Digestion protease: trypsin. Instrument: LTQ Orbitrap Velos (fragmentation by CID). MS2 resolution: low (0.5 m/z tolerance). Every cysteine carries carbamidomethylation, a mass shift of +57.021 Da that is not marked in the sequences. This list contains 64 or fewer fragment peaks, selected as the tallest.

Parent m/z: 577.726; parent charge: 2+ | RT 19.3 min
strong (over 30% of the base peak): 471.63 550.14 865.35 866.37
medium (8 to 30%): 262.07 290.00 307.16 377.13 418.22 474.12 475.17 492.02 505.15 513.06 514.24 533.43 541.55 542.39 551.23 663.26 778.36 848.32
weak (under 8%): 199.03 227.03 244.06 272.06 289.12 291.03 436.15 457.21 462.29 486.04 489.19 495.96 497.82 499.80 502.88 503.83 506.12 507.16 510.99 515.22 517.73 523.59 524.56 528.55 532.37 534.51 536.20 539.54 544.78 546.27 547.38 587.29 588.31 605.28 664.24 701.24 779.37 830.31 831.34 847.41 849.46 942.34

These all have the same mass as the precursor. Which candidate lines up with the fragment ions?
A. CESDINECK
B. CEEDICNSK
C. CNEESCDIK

Selected: A, CESDINECK. How many b and y ions does each candidate match? 12 for A, 4 for B and 2 for C.

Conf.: 99%
Peak identities:
mz,ion
262.07,a2
272.06,b2-H2O
289.12,y2-H2O
290.00,b2
307.16,y2
377.13,b3
418.22,y3-H2O
436.15,y3
474.12,b4-H2O
492.02,b4
550.14,y4
551.23,y4 M+1
587.29,b5-H2O
605.28,b5
663.26,y5
664.24,y5 M+1
701.24,b6-H2O
778.36,y6
779.37,y6 M+1
830.31,b7-H2O
847.41,y7-H2O
848.32,b7
849.46,b7 M+1
865.35,y7
866.37,y7 M+1